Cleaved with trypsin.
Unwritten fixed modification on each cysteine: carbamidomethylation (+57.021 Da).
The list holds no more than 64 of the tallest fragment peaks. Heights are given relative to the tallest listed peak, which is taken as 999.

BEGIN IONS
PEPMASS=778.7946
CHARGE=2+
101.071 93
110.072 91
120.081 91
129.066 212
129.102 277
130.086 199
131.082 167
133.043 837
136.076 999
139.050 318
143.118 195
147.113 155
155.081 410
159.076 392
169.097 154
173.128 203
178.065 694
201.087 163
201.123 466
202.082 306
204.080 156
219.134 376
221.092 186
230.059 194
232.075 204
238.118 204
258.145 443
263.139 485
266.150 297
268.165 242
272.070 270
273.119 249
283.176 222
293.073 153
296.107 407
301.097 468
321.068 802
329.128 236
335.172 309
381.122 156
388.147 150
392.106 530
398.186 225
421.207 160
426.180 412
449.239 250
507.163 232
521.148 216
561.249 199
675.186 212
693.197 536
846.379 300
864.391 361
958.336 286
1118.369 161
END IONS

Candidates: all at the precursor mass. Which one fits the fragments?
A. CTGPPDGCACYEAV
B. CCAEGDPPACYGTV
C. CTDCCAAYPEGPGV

It is B, CCAEGDPPACYGTV.

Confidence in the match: firm
Annotation:
131.082	internal-GT-CO
133.043	a(1)
136.076	immonium Y
159.076	internal-GT
169.097	internal-PA
201.087	internal-AE
201.123	y(2)-H2O
204.080	internal-CA-CO
219.134	y(2)
221.092	internal-YG
232.075	internal-CA
258.145	y(3)-H2O
266.150	internal-PPA
293.073	a(2)
321.068	b(2)
329.128	internal-PAC
381.122	internal-CYG
392.106	b(3)
421.207	y(4)-H2O
426.180	internal-PPAC
521.148	b(4)
675.186	b(6)-H2O
693.197	b(6)
846.379	y(8)-H2O
864.391	y(8)
958.336	b(9)
1118.369	b(10)